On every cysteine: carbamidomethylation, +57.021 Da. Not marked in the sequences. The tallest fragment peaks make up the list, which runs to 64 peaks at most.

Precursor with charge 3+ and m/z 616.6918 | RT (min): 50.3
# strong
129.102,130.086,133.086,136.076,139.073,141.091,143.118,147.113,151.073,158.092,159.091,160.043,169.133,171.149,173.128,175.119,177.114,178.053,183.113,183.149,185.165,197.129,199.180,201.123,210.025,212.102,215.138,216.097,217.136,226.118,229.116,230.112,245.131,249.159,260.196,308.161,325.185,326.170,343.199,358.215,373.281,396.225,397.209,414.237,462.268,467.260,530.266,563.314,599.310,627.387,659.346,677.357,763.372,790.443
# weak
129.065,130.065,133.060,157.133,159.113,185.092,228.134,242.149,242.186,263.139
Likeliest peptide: IKQLIDIAYLNTSSIR 0.90
Molecular formula: C83H142N22O25
Calculated monoisotopic mass: 1847.0516 Da
Explained intensity: 20%
Cleavages seen: 6 of 15
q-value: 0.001
From protein: RNA helicase (ddx20.L, A0A1L8HF67)
Position in protein: 152-167
Protein's organism: Xenopus laevis
Fragment matches: immonium Y (136.076) | y1-NH3 (158.092) | y1 (175.119) | b3-NH3++ (177.114) | b2 (242.186) | y4 (462.268) | y5 (563.314) | y6-H2O (659.346) | y6 (677.357) | y7 (790.443)

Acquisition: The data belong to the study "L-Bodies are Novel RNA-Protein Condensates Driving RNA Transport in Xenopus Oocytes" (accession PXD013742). Sample organism: Xenopus laevis. Formaldehyde cross-linked oocyte lysate, Sephacryl S400 size-exclusion, immunoprecipitation of void fractions, tryptic digestion, C18 Sep-Pak desalting; 90 min reversed-phase C18 gradient on Agilent 1200 HPLC with Q Exactive Plus. The sample: material: oocyte lysate, cross-linked, size-exclusion void-volume fractions; time: stage II oocyte. Digestion was done with trypsin.